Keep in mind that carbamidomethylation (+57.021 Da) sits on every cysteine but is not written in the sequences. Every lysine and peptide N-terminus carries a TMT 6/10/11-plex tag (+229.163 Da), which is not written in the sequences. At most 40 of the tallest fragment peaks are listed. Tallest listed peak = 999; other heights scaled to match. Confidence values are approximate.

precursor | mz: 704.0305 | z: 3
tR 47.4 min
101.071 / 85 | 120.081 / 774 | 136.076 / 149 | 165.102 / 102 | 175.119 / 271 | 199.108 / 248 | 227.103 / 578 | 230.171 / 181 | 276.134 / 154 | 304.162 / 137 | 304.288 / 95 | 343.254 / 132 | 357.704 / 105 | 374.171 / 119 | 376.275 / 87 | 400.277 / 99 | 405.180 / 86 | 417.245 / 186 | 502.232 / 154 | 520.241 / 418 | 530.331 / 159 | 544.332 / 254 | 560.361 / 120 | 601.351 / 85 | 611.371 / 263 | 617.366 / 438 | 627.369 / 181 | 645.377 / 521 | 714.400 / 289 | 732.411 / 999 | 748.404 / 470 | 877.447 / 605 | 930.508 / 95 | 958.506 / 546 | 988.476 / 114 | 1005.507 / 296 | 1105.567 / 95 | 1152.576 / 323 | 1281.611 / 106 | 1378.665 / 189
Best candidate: LSNTSPEFQEMSLLER (99%)
Chemical formula: C88[13C]4H149N22[15N]O31S; Monoisotopic mass: 2109.0615 Da; Mass error: +3.9 ppm; Matched intensity: 85%; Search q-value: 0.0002; Protein match: Phosphatidylinositol-3-phosphatase SAC1 (Sacm1l, Q9ES21); Location: 146-161; Residues whose order the peaks leave open: S2-N3
Peak labels: 732.411 b5, 120.081 F immonium, 877.447 y7, 227.103 int(PE), 958.506 b7, 645.377 b4, 748.404 y6, 617.366 y5, 1152.576 y9, 1005.507 y8, 714.400 b5-H2O, 175.119 y1, 544.332 b3, 199.108 int(PE-CO), 1378.665 y11, 417.245 y3, 230.171 intact tag, 627.369 b4-H2O, 530.331 y4, 502.232 int(PEFQ), 276.134 int(FQ), 304.162 y2, 343.254 b1, 374.171 int(PEF), 988.476 y8-NH3, 1281.611 y10, 930.508 a7, 1105.567 b8, 405.180 int(EFQ), 101.071 Q immonium

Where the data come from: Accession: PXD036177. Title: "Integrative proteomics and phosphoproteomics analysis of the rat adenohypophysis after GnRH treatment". Organism: Rattus norvegicus. Experimental condition: material: adenohypophysis; multiplexed conditions: negative control and GnRH (gonadorelin) treated. The digest was prepared with trypsin. Acquisition: HCD on Q Exactive HF.